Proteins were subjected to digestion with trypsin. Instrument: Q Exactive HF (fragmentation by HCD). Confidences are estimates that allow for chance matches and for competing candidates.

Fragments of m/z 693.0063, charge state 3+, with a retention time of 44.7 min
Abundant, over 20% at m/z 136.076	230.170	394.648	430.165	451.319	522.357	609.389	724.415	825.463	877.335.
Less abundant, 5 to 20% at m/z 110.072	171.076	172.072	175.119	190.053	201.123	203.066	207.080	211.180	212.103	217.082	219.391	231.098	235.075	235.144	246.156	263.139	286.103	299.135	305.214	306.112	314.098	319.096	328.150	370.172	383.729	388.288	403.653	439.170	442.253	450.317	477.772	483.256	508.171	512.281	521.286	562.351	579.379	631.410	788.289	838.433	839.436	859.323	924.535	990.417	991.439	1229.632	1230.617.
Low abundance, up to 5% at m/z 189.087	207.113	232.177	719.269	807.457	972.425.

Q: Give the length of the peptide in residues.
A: It has 17 residues.

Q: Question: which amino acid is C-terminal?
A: It is lysine (K).

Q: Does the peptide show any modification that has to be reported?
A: Yes, the peptide carries oxidation on M1 and a TMTpro tag on K17.

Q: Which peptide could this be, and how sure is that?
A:
#1 M(+15.99)SASDPNSAIYVTDSAK(+304.21) (99%)

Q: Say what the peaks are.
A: 136.076 = Imm-Y, 171.076 = b2-CH4SO, 189.087 = internal-TD-CO, 201.123 = internal-VT, 203.066 = internal-SD, 207.080 = a2, 212.103 = internal-PN, 217.082 = internal-TD, 235.075 = b2, 235.144 = internal-YV-CO, 263.139 = internal-YV, 299.135 = internal-PNS, 305.214 = tag ion, 306.112 = b3, 370.172 = internal-PNSA, 451.319 = y1, 483.256 = internal-PNSAI, 508.171 = b5, 522.357 = y2, 609.389 = y3, 719.269 = b7, 724.415 = y4, 788.289 = b8-H2O, 807.457 = y5-H2O, 825.463 = y5, 859.323 = b9-H2O, 877.335 = b9, 924.535 = y6, 990.417 = b10

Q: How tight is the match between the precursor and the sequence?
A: Taking 693.0075 as the calculated m/z, the error equals -1.7 ppm.

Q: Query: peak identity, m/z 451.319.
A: Ion y1 is the peak at m/z 451.319: the last residue (K), charge 1+.